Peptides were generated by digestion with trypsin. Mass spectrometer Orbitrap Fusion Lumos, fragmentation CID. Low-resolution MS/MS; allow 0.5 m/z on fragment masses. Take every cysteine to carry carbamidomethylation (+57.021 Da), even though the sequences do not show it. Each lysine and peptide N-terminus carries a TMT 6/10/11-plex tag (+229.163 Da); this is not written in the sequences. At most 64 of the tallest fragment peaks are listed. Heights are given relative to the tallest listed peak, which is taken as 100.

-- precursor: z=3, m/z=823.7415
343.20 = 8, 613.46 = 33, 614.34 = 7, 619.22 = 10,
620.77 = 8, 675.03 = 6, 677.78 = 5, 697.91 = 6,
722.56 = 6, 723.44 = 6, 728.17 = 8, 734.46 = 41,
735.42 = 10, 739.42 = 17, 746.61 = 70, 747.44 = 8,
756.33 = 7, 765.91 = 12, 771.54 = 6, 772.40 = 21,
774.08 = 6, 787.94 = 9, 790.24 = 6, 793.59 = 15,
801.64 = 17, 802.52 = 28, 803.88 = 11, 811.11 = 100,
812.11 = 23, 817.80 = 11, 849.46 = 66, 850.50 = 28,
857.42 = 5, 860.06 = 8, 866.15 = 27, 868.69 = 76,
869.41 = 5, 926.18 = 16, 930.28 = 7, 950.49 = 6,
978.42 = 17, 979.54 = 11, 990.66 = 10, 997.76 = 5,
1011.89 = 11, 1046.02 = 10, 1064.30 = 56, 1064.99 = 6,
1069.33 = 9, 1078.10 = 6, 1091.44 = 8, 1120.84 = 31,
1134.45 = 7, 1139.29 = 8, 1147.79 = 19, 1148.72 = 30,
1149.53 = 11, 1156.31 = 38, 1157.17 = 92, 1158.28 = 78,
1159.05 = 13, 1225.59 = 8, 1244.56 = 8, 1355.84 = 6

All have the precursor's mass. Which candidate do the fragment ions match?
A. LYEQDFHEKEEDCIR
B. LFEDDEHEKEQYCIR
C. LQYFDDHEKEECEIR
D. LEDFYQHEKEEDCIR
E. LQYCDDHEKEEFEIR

B

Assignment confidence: 0.99
Assigned peaks: y5 (739.42), y7 (1225.59), y7(2+) (613.46), y8(2+) (677.78), y9(2+) (746.61), y10(2+) (811.11), y11(2+) (868.69), y12(2+) (926.18), y13(2+) (990.66), y14(2+) (1064.30), b1 (343.20), b4 (734.46), b5 (849.46), b6 (978.42), b8 (1244.56), b9(2+) (801.64), b10(2+) (866.15), b11(2+) (930.28), b12(2+) (1011.89), b13(2+) (1091.44), b13(3+) (728.17), b14(3+) (765.91), b14-18(2+) (1139.29), a6 (950.49), p-18(3+) (817.80), b4 isotope (735.42), b5 isotope (850.50), b6 isotope (979.54)